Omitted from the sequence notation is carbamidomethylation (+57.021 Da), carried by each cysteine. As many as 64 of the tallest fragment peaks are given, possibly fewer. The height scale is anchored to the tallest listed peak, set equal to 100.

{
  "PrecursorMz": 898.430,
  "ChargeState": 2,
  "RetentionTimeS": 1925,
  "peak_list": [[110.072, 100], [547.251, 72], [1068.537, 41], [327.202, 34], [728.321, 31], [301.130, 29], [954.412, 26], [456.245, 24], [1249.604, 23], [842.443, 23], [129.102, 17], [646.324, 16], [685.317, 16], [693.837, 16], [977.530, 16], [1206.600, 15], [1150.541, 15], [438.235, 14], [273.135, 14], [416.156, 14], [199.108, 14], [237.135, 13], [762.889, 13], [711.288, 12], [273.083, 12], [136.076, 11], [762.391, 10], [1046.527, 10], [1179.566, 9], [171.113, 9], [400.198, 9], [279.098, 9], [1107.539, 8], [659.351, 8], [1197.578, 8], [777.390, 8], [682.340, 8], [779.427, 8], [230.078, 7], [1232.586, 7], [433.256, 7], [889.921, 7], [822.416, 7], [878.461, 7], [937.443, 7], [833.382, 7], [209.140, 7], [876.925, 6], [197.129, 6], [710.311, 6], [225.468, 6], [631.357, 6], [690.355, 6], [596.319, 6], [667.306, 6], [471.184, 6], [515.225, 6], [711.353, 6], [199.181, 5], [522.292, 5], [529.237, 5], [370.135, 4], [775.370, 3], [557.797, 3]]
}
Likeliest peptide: (carb)-GGDPTKEPEPVVHYDI
How sure: 80%
Precursor neutral mass: 1794.845 Da
Peak assignments: [(110.072, "imm. H"), (136.076, "imm. Y"), (171.113, "int(PT-CO)"), (197.129, "int(PV)"), (199.108, "int(PT)"), (209.140, "int(VH-CO)"), (237.135, "int(VH)"), (273.083, "b3+"), (273.135, "int(HY-CO)"), (279.098, "int(YD)"), (301.130, "int(HY)"), (327.202, "int(PTK)"), (370.135, "b4+"), (400.198, "int(VHY)"), (416.156, "int(HYD)"), (433.256, "int(PVVH)"), (456.245, "int(PTKE)"), (471.184, "b5+"), (515.225, "int(VHYD)"), (522.292, "int(PEPVV)"), (529.237, "y4-H2O+"), (547.251, "y4+"), (596.319, "int(PVVHY)"), (646.324, "y5+"), (659.351, "int(PEPVVH)"), (682.340, "int(PTKEPE)"), (685.317, "b13-NH3++"), (693.837, "b13++"), (710.311, "b7-H2O+"), (711.288, "b7-NH3+"), (728.321, "b7+"), (762.391, "y13++"), (762.889, "y13++ isotope"), (775.370, "b14++"), (842.443, "y7+"), (889.921, "precursor-NH3++"), (954.412, "b9+"), (1068.537, "y9+"), (1150.541, "b11+"), (1179.566, "y10-H2O+"), (1197.578, "y10+"), (1232.586, "b12-NH3+"), (1249.604, "b12+")]

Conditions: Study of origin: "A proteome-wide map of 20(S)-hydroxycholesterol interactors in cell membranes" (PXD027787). Organism(s): Mus musculus. Experimental condition: strain: NIH3T3; material: cell lysate; extract: biotinylated 20(S)-hydroxycholesterol probe pulldown. Digestion protease: trypsin. Acquired with HCD fragmentation.